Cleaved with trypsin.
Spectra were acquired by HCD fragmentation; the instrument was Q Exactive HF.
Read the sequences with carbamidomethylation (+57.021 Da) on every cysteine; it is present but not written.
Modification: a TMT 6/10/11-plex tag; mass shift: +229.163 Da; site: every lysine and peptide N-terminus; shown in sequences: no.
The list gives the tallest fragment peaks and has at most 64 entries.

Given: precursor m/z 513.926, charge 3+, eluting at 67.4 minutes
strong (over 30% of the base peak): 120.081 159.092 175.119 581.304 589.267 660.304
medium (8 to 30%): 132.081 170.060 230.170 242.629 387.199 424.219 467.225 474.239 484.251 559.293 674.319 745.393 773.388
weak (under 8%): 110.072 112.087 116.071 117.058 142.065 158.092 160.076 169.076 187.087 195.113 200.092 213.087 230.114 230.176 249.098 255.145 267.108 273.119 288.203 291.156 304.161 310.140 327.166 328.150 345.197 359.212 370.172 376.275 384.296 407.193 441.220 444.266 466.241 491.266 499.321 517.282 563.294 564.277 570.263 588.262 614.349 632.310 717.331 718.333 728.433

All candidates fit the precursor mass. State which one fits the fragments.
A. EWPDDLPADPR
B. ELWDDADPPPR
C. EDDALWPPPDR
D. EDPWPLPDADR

C, namely EDDALWPPPDR. The number of matched b and y ions is 3 for A, 5 for B, 11 for C and 3 for D.

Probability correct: 0.99
Ion assignments:
159.09  Imm-W
589.27  b3
660.30  b4
175.12  y1
581.30  y5
484.25  y4
745.39  a5
773.39  b5
387.20  y3
230.17  intact tag
242.63  y4++
474.24  b2
467.23  y4-NH3
291.16  y5++
563.29  y5-H2O
632.31  a4
370.17  y3-NH3
158.09  y1-NH3
359.21  b1
466.24  y4-H2O
310.14  internal-PPD
213.09  internal-PD
407.19  internal-PPPD
195.11  internal-PP
564.28  y5-NH3
112.09  Imm-R-NH3
273.12  y2-NH3
Looks chimeric with: DVDDFFEHER [z=3] - y2 304.16, y3 441.22, b2 444.27, b3 559.29, y4 570.26, b4 674.32, y5 717.33